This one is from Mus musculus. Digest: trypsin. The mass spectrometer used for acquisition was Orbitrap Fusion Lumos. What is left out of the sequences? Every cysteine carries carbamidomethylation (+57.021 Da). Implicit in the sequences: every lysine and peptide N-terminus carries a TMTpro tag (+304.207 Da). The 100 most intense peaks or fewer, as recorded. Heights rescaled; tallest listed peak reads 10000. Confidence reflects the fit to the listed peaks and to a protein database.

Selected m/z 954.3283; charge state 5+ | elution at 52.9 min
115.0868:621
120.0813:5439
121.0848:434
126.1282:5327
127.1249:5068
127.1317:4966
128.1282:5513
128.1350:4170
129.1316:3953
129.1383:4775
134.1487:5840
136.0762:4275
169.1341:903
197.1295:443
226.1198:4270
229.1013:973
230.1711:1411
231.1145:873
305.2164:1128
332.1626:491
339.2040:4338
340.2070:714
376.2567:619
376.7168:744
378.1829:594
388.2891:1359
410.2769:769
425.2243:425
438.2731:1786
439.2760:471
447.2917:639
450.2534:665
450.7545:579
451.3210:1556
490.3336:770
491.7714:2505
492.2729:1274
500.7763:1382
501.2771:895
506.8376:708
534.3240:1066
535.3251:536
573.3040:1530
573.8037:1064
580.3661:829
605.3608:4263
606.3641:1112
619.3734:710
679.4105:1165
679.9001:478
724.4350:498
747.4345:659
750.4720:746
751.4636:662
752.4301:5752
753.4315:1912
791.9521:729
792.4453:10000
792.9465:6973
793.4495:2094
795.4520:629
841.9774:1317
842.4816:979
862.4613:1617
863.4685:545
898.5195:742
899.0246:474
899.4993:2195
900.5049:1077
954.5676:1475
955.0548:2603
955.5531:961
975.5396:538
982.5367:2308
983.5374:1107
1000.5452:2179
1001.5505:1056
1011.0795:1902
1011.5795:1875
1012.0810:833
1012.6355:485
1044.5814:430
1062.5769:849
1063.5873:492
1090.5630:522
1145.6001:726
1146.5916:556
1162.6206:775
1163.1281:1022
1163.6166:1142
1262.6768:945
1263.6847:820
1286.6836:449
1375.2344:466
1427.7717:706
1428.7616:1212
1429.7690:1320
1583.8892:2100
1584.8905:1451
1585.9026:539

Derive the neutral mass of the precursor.
Result 4766.605 Da; calc: (m/z − 1.00728) × 5.

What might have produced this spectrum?
AASAFFTYVSLNQEGKPMPVPQLVPETEDEKK
Confidence: 0.98

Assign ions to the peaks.
Imm-F (120.0813), Imm-F M+1 (121.0848), tag reporter (126.1282), tag reporter (127.1249), tag reporter (127.1317), tag reporter (128.1282), tag reporter (128.1350), tag reporter (129.1316), tag reporter (129.1383), tag reporter (134.1487), Imm-Y (136.0762), int. PV-CO (169.1341), int. PV (197.1295), int. PQ (226.1198), int. PM (229.1013), cleaved tag (305.2164), int. PQL (339.2040), int. PQL M+1 (340.2070), b1 (376.2567), int. PMPV (425.2243), int. VPQL (438.2731), int. VPQL M+1 (439.2760), b2 (447.2917), y1 (451.3210), int. GK (490.3336), y3^2+ (506.8376), b3 (534.3240), int. PVPQL (535.3251), b4 (605.3608), b4 M+1 (606.3641), int. EGK (619.3734), a5 (724.4350), int. QEGK (747.4345), b5 (752.4301), b5 M+1 (753.4315), y8^2+ (792.4453), y8^2+ M+1 (792.9465), y8^2+ M+2 (793.4495), y9^2+ (841.9774), y9^2+ M+1 (842.4816), y10^2+ (898.5195), y10^2+ M+1 (899.0246), b6 (899.4993), b6 M+1 (900.5049), b7-H2O (982.5367), b7-H2O M+1 (983.5374), b7 (1000.5452), b7 M+1 (1001.5505), y12^2+ (1011.0795), y12^2+ M+1 (1011.5795), y12^2+ M+2 (1012.0810), b8-H2O (1145.6001), b9 (1262.6768), b9 M+1 (1263.6847), y8 (1583.8892), y8 M+1 (1584.8905), y8 M+2 (1585.9026)

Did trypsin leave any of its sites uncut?
1 found, after K31.

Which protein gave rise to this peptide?
Cytosolic acyl coenzyme A thioester hydrolase (Acot7, Q91V12), residues 326 to 357.